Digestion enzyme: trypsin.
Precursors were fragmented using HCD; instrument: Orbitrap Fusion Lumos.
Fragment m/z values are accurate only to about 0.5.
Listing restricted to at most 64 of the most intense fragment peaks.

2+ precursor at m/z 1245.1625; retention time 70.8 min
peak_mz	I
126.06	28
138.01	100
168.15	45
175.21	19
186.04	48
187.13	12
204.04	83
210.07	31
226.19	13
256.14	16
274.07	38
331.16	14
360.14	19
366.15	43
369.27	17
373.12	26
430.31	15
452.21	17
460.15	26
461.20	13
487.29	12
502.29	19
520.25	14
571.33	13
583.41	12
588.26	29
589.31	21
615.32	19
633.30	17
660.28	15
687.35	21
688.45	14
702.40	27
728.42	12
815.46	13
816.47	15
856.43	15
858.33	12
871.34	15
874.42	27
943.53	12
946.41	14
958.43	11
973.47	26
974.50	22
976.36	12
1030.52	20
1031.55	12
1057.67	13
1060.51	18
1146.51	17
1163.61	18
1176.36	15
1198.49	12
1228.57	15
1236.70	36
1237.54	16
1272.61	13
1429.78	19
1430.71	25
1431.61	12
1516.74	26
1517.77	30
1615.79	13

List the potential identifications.
KSDVTETLVSGTQLSQLIEGLDR (confidence 99%)

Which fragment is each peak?
175.21: y1 | 331.16: b3 | 430.31: b4 | 460.15: y4 | 571.33: y5-18 | 589.31: y5 | 660.28: b6 | 702.40: y6 | 815.46: y7 | 856.43: b8-18 | 874.42: b8 | 943.53: y8 | 973.47: b9 | 1030.52: y9 | 1031.55: y9+i | 1060.51: b10 | 1429.78: y13 | 1516.74: y14 | 1517.77: y14+i | 1615.79: y15